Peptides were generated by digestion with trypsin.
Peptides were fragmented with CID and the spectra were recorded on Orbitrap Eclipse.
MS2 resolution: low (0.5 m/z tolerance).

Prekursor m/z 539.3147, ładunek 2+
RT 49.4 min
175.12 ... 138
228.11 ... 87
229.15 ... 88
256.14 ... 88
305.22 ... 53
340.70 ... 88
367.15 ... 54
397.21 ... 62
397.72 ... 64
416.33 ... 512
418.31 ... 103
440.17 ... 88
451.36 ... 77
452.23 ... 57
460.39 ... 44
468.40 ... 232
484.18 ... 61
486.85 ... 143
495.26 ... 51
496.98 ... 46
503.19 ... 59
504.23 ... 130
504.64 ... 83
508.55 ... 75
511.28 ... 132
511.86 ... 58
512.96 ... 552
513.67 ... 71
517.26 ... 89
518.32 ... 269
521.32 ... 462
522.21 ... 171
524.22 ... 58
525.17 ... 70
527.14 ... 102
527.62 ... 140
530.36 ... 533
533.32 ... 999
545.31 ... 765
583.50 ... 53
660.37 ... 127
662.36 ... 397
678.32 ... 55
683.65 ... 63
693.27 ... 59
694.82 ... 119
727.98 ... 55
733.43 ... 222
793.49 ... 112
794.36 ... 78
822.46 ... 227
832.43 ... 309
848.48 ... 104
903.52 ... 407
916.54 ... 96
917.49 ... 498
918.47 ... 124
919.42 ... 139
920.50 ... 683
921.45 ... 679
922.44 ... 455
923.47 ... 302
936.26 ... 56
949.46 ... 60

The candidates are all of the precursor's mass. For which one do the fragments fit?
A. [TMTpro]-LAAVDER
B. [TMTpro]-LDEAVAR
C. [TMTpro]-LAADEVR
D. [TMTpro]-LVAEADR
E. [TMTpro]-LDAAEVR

The answer is B. Number of matched b and y ions: 5 for A, 10 for B, 5 for C, 5 for D and 6 for E.

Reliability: 99%
Peak identities: 533.32 [b2] | 545.31 [y5] | 530.36 [p-H2O 2+] | 416.33 [y4] | 903.52 [b6] | 662.36 [b3] | 832.43 [b5] | 733.43 [b4] | 175.12 [y1] | 660.37 [y6] | 418.31 [b1] | 229.15 [y2-NH3] | 228.11 [y2-H2O]